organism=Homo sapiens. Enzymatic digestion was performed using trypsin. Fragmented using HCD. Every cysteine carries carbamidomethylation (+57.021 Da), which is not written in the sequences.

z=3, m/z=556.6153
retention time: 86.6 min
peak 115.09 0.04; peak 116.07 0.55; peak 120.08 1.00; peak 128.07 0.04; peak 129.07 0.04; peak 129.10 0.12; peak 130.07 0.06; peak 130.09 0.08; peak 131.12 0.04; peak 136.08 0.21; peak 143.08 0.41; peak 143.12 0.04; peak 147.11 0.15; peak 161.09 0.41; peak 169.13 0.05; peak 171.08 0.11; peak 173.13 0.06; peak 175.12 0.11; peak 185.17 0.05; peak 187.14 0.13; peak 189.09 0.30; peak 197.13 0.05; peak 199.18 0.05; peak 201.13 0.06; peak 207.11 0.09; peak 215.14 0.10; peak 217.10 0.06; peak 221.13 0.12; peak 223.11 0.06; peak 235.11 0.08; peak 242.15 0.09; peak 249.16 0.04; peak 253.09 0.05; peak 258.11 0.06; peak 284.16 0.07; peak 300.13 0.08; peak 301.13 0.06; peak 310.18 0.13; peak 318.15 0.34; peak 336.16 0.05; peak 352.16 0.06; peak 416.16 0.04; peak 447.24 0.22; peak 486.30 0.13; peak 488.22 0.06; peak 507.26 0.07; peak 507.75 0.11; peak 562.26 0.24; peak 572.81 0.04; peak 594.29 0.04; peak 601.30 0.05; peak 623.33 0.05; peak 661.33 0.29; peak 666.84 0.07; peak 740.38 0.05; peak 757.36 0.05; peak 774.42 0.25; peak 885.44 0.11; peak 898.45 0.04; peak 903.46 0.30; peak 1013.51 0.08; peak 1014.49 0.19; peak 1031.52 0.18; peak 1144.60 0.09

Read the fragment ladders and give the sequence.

A neutral mass of 1666.824 Da follows from the precursor at m/z 556.6153 with charge 3+.

Beginning at water plus a proton (19.018), read the y ions from the C-terminus:
y1 147.11: +128.09 = K
y2 310.18: +163.07 = Y
y3 447.24: +137.06 = H
y4 562.26: +115.02 = D
y5 661.33: +99.07 = V
y6 774.42: +113.09 = L/I
y7 903.46: +129.04 = E
y8 1031.52: +128.06 = Q
y9 1144.60: +113.08 = L/I
Subtracting the last y ion from MH+: 523.23 = a stretch that the mass alone does not identify

The b-ion series, read from the N-terminus, with a start of 1.007 (one proton):
b2 189.09: +188.08 = a gap that could be S + T
b3 336.16: +147.07 = F

Between the cleavages of b 336.16 and y 1144.60, by the precursor mass: 188.08 = a gap that could be G + M, or S + T

Combined: (188.08 Da)F(188.08 Da)LQELVDHYK. These steps give only the mass of each gap. Leu and Ile weigh the same, so both are written L.

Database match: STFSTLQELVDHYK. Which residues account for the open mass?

ST accounts for the 188.08 gap (calc. 188.080).
ST accounts for the 188.08 gap (calc. 188.080).
The whole peptide comes to 1666.820 Da, against 1666.824 measured.

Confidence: 99%
Peaks accounted for: 120.08 [immonium F], 129.10 [y1-H2O], 130.09 [y1-NH3], 136.08 [immonium Y], 147.11 [y1], 161.09 [a2], 171.08 [b2-H2O], 187.14 [int(TL-CO)], 189.09 [b2], 197.13 [int(TL-H2O)], 207.11 [int(FS-CO)], 215.14 [int(TL)], 217.10 [int(FS-H2O)], 235.11 [int(FS)], 242.15 [int(LQ)], 253.09 [int(DH)], 258.11 [int(QE)], 301.13 [int(HY)], 310.18 [y2], 318.15 [b3-H2O], 336.16 [b3], 352.16 [int(VDH)], 416.16 [int(DHY)], 447.24 [y3], 507.26 [y8-H2O++], 507.75 [y8-NH3++], 562.26 [y4], 572.81 [y9++], 623.33 [y10++], 661.33 [y5], 666.84 [y11++], 740.38 [y12++], 774.42 [y6], 885.44 [y7-H2O], 903.46 [y7], 1013.51 [y8-H2O], 1014.49 [y8-NH3], 1031.52 [y8], 1144.60 [y9]